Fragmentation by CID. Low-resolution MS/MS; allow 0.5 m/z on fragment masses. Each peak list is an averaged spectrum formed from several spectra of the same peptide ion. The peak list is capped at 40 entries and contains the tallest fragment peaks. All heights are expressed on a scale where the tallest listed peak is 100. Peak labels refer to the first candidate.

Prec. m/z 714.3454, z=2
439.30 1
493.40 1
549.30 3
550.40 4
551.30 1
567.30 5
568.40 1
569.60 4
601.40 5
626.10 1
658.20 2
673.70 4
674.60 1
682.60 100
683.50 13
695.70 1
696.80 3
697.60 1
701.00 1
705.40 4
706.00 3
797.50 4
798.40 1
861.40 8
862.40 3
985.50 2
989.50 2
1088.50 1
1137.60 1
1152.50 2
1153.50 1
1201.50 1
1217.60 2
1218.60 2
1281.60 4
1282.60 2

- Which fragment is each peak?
  y4 (567.30) | y5 (682.60) | y9²⁺ (601.40) | b7 (861.40) | b8 (989.50) | b9 (1152.50) | b10 (1281.60) | y4-H2O (549.30) | y4-NH3 (550.40) | parent-H2O²⁺ (705.40) | y4-NH3 iso1 (551.30) | y4 iso1 (568.40) | y5 iso1 (683.50) | b7 iso1 (862.40) | b9 iso1 (1153.50) | b10 iso1 (1282.60)

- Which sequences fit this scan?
  ILSEM(+15.99)RDQYEK
Assignment confidence: confident, 99%
Lower-ranked matches: none close

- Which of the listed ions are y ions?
  y4, y5 and y9.

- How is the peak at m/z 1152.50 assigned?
  The ion at m/z 1152.50 is b9, corresponding to the first 9 residues (ILSEMRDQY), charge 1+.

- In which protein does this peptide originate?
  Keratin, type I cytoskeletal 17 (Krt17, Q6IFU8), residues 252 to 262.